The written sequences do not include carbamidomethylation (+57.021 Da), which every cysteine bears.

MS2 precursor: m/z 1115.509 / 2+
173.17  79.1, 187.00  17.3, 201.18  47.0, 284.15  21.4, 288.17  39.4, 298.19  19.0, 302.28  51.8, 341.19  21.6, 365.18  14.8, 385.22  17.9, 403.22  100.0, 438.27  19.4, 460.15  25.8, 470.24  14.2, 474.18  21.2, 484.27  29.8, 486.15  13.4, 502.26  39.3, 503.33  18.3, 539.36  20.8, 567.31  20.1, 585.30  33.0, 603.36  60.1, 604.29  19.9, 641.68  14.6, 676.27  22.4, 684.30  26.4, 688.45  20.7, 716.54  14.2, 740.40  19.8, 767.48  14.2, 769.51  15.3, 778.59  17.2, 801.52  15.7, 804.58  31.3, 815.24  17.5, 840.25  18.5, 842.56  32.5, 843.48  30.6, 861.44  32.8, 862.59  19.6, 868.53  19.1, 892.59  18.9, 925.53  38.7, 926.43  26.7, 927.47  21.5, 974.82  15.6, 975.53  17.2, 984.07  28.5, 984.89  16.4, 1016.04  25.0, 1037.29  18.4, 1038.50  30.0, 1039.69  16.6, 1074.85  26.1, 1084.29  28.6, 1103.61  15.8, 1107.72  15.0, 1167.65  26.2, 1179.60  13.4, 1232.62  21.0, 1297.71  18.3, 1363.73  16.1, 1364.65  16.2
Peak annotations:
a2 173.17
y5 or b6 603.36
b3 302.28
b2 201.18
y4 502.26
y9 925.53
b6-18 585.30
y10 1038.50
y4-18 484.27
y9 M+1 926.43
b7-18 684.30
y11 1167.65
b4-18 341.19
b3-18 284.15
y6 740.40
y8 868.53
y10 M+1 1039.69
y3 365.18
b5-18 470.24
Possible sequences:
1. TVTGEDVTMEELGGAHTHM[Oxidation]AK - 99%
Formula: C91H148N26O35S2; Monoisotopic mass: 2229.0042 Da; Explained intensity: 38%; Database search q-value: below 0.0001; Source protein: Propionyl-CoA carboxylase beta chain (MSMEG_1813, A0QTE7); Position in protein: 217-237; Observed mass: 2229.003 Da; Order not fixed by the main ion series: T1-V2, G4-E10, G14-A15, H16-T17, M19-K21

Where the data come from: The specimen is from Mycolicibacterium smegmatis. Conditions of this sample: material: whole cells; medium: Middlebrook 7H9; time: mid-exponential phase (OD600 0.8); genotype: wild type. Digestion was done with trypsin. MS/MS acquired on Orbitrap Fusion. MS2 resolution: low (0.5 m/z tolerance).